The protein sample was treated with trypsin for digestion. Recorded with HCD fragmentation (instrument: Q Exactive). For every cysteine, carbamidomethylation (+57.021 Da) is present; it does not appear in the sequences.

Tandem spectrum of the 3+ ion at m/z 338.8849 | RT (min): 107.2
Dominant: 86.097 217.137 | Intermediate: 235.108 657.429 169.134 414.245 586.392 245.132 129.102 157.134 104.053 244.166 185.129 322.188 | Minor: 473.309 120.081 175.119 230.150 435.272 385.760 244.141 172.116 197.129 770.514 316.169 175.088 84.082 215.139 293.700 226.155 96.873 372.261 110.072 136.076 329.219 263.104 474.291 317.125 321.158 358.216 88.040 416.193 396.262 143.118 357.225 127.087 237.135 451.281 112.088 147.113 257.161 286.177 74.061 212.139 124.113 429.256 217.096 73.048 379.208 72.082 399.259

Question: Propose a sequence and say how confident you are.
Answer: LMLALTKPK, probability 0.99

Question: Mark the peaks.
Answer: 147.11 = y(1), 74.06 = y(1)²⁺, 244.17 = y(2), 372.26 = y(3), 473.31 = y(4), 586.39 = y(5), 293.70 = y(5)²⁺, 657.43 = y(6), 329.22 = y(6)²⁺, 770.51 = y(7), 385.76 = y(7)²⁺, 451.28 = y(8)²⁺, 245.13 = b(2), 358.22 = b(3), 429.26 = b(4), 129.10 = y(1)-H2O, 226.16 = y(2)-H2O, 217.14 = a(2), 157.13 = internal LA-CO, 185.13 = internal LA, 197.13 = internal LT-H2O, 212.14 = internal TK-H2O, 215.14 = internal LT, 230.15 = internal TK, 286.18 = internal ALT, 316.17 = internal MLA, 399.26 = internal LALT, 84.08 = imm K-NH3, 86.10 = imm L/I, 104.05 = imm M

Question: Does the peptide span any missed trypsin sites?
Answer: No site was missed.